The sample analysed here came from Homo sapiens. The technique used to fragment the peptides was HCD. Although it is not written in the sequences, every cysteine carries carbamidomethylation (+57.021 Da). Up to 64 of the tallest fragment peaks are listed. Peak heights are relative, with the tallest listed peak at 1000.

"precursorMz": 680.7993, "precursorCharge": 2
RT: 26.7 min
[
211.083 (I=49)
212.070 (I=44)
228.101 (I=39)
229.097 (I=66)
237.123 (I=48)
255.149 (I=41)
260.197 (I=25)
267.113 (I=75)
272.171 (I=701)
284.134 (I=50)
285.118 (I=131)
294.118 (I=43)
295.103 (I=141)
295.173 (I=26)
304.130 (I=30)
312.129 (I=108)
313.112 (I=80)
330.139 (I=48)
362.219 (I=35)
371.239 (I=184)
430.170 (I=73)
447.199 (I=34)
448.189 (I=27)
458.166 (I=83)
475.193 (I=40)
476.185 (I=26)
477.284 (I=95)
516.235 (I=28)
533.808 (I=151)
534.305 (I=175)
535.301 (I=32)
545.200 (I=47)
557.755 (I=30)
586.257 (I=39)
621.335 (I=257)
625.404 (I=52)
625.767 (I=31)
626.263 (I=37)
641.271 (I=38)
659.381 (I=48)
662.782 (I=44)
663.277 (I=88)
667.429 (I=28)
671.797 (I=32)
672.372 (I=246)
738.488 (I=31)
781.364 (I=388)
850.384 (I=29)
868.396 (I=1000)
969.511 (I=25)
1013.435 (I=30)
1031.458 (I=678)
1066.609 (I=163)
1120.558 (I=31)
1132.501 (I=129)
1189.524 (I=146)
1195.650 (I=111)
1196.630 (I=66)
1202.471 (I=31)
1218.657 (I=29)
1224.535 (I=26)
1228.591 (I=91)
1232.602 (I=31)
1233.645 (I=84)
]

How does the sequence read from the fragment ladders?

Precursor record: m/z 680.7993 | charge 2+ | neutral mass 1359.584 Da.

The y series is read from the C-terminus and starts from water plus a proton (19.018):
y2 272.171: +253.153 = maybe P + R; order not shown
y3 371.239: +99.068 = V
y4 534.305: +163.066 = Y
y5 621.335: +87.030 = S
y6 781.364: +160.029 = C(+57.02)
y7 868.396: +87.032 = S
y8 1031.458: +163.062 = Y
y9 1132.501: +101.043 = T
y10 1189.524: +57.023 = G
From the final y ion to the whole peptide (MH+): 171.07 = maybe G + N; order not shown

Putting the steps together: <gap 171.07>GTYSCSYV<gap 253.153>. This is not a full sequence.

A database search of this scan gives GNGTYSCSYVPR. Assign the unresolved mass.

GN accounts for the 171.07 gap (calc. 171.064).
PR accounts for the 253.153 gap (calc. 253.154).
The whole peptide comes to 1359.588 Da, against 1359.584 measured.

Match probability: 0.99
Peak assignments: [(272.171, "y2+"), (371.239, "y3+"), (534.305, "y4+"), (621.335, "y5+"), (781.364, "y6+"), (868.396, "y7+"), (1031.458, "y8+"), (516.235, "y8++"), (1132.501, "y9+"), (1189.524, "y10+"), (330.139, "b4+"), (850.384, "y7-H2O+"), (557.755, "y9-H2O++"), (586.257, "y10-H2O++"), (211.083, "b3-H2O+"), (312.129, "b4-H2O+"), (313.112, "b4-NH3+"), (475.193, "b5-H2O+"), (671.797, "precursor-H2O++")]